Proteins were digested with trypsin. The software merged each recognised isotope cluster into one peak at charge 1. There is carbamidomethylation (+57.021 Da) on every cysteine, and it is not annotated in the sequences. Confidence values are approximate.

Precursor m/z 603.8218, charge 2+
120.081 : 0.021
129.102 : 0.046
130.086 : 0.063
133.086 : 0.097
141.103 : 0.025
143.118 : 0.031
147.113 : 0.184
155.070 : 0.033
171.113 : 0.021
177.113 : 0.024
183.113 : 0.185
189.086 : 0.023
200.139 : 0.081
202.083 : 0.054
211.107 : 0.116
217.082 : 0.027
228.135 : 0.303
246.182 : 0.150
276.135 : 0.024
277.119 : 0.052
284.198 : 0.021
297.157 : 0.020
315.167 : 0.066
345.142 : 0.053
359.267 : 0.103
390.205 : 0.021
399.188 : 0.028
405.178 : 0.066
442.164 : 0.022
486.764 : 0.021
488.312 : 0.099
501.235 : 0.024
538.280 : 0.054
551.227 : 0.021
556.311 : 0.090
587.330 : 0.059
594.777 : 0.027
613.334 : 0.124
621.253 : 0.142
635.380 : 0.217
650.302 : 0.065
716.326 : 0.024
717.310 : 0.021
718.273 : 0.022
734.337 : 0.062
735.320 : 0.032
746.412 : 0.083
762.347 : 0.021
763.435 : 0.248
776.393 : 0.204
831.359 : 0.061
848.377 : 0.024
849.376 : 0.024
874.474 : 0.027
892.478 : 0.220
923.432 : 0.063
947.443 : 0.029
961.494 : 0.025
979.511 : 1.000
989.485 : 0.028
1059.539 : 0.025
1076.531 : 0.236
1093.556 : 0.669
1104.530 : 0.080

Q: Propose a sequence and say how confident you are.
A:
1. INSEQFEIVK (prob. 99%)

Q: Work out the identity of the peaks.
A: F immonium (120.081); y1-H2O (129.102); y1-NH3 (130.086); y1 (147.113); internal SE-CO (189.086); a2 (200.139); internal NS (202.083); b2-NH3 (211.107); internal SE (217.082); b2 (228.135); y2 (246.182); internal QF (276.135); internal FE (277.119); b3-H2O (297.157); b3 (315.167); internal SEQ (345.142); y3 (359.267); internal FEI (390.205); internal EQF (405.178); y4 (488.312); y9-H2O++ (538.280); y5 (635.380); y6-NH3 (746.412); y6 (763.435); b7-NH3 (831.359); b7 (848.377); b7 M+1 (849.376); y7-H2O (874.474); y7 (892.478); y8-H2O (961.494); y8 (979.511); y9-NH3 (1076.531); y9 (1093.556)